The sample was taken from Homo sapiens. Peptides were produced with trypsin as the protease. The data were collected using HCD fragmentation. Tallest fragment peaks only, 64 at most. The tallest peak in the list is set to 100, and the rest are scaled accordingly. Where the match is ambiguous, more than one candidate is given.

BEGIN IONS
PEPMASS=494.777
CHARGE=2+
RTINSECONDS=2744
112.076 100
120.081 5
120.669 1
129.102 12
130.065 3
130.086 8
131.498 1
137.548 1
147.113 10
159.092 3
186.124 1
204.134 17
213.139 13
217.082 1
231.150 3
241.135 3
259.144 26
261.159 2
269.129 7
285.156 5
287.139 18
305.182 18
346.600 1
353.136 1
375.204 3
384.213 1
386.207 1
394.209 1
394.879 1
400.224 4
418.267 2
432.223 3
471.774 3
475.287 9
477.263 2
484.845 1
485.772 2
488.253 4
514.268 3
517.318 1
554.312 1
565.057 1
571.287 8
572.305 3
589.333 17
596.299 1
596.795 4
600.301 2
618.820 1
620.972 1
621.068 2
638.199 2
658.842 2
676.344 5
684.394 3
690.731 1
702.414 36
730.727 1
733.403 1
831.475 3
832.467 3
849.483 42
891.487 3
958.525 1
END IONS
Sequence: [+42.0106]-PFLNGLTGK - 99%
Elemental formula: C46H73N11O13; Monoisotopic mass: 987.5389 Da; Matched intensity: 81%; Bonds covered: 8 of 8; Protein: Small nuclear ribonucleoprotein F (SNRPF, P62306); Observed mass: 987.539 Da
Peak labels:
* 112.076 = a1+
* 120.081 = imm. F
* 129.102 = y1-H2O+
* 130.086 = y1-NH3+
* 147.113 = y1+
* 186.124 = y2-H2O+
* 204.134 = y2+
* 259.144 = a2+
* 261.159 = internal FL
* 269.129 = b2-H2O+
* 285.156 = internal LNG
* 287.139 = b2+
* 305.182 = y3+
* 375.204 = internal FLN
* 386.207 = internal NGLT
* 400.224 = b3+
* 418.267 = y4+
* 432.223 = internal FLNG
* 475.287 = y5+
* 485.772 = precursor-H2O++
* 514.268 = b4+
* 571.287 = b5+
* 572.305 = y6-NH3+
* 589.333 = y6+
* 702.414 = y7+
* 831.475 = y8-H2O+
* 849.483 = y8+